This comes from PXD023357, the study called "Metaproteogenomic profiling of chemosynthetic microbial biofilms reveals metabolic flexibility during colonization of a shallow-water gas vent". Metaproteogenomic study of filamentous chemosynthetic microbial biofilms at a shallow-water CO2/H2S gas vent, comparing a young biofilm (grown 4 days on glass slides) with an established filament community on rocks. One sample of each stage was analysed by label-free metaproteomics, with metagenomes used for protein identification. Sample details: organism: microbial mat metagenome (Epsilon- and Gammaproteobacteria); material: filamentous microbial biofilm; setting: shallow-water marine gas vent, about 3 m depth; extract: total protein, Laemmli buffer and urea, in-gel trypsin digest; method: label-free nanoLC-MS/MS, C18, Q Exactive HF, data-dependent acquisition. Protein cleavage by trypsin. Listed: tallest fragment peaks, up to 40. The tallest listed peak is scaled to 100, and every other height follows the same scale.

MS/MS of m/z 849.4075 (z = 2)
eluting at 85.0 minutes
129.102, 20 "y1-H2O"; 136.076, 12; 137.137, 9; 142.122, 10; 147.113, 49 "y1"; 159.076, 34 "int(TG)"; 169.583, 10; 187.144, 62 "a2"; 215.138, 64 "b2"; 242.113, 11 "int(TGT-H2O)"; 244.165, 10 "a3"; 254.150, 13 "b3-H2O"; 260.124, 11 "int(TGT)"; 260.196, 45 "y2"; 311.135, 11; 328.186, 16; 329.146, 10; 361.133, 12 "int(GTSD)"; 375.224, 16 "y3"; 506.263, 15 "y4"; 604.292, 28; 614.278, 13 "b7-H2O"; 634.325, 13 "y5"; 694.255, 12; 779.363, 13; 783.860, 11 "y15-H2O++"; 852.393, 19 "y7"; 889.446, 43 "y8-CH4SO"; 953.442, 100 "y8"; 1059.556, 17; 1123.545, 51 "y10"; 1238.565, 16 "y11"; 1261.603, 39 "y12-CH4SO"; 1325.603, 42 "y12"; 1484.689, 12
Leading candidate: ITGTSDGITAM[Oxidation]QMDIK - confident, 99%
Calculated monoisotopic mass: 1696.8012 Da; Error: -0.4 ppm; Bonds covered: 11 of 15; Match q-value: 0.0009; Observed mass: 1696.800 Da